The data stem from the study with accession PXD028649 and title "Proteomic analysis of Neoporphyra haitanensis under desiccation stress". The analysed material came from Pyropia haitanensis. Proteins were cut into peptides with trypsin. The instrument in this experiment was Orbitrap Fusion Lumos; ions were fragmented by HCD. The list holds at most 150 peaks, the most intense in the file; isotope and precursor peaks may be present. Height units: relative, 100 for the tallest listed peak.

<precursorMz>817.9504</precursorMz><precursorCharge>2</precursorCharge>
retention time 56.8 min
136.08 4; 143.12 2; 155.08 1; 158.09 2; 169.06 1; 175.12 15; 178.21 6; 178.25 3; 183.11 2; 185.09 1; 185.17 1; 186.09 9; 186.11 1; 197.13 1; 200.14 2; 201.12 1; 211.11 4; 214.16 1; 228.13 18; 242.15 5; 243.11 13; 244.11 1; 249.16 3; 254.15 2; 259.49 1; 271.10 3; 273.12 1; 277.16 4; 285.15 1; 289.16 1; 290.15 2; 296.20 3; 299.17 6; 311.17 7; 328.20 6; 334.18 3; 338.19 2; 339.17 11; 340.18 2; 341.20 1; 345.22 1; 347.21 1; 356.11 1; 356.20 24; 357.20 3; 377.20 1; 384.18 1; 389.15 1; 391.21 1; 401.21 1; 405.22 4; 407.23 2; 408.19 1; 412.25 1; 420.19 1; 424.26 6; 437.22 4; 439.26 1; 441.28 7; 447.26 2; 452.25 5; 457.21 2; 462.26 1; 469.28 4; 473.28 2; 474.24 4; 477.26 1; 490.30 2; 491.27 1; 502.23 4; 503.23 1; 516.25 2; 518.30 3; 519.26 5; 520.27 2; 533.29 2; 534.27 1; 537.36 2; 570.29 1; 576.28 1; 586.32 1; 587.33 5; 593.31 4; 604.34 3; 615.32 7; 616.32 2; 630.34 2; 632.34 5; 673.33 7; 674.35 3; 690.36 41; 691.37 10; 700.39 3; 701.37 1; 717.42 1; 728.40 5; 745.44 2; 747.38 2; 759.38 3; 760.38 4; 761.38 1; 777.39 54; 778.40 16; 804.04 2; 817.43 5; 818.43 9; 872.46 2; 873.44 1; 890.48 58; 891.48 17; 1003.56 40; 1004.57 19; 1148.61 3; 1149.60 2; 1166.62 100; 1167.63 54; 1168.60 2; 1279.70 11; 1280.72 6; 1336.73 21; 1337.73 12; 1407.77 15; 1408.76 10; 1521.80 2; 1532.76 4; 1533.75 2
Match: INAGIYLLSPGVFDR (near certain)
Error: +2.1 ppm; Cleavages seen: 13 of 14; Protein match: Uncharacterized protein (I4F81_007664, A0ACC3C486); Residues: 169-183; Neutral mass: 1633.886 Da
Fragment assignments:
175.12,y1 +R
290.15,y2 +D
437.22,y3 +F
593.31,y5 +GV
690.36,y6 +P
777.39,y7 +S
890.48,y8 +L
1003.56,y9 +L
1166.62,y10 +Y
1279.70,y11 +I
1336.73,y12 +G
1407.77,y13 +A
1521.80,y14 +N
228.13,b2 +IN
299.17,b3 +A
356.20,b4 +G
469.28,b5 +I
632.34,b6 +Y
745.44,b7 +L
158.09,y1-NH3
273.12,y2-NH3
420.19,y3-NH3
519.26,y4-NH3
576.28,y5-NH3
673.33,y6-NH3
759.38,y7-H2O
872.46,y8-H2O
873.44,y8-NH3
1148.61,y10-H2O
211.11,b2-NH3
338.19,b4-H2O
339.17,b4-NH3
452.25,b5-NH3
615.32,b6-NH3
728.40,b7-NH3
200.14,a2
328.20,a4
441.28,a5
155.08,internal-PG
183.11,internal-LS-H2O
185.09,internal-SP
186.09,internal-NA
201.12,internal-LS
242.15,internal-AGI
243.11,internal-NAG
249.16,internal-IY-CO
254.15,internal-PGV
277.16,internal-IY
334.18,internal-GIY
516.25,internal-PGVFD
136.08,imm. Y
244.11,internal-NAG 13C
357.20,b4 13C
520.27,y4-NH3 13C
616.32,b6-NH3 13C
691.37,y6 13C
778.40,y7 13C
891.48,y8 13C
1004.57,y9 13C
1149.60,y10-H2O 13C
1167.63,y10 13C
1280.72,y11 13C
1337.73,y12 13C
1408.76,y13 13C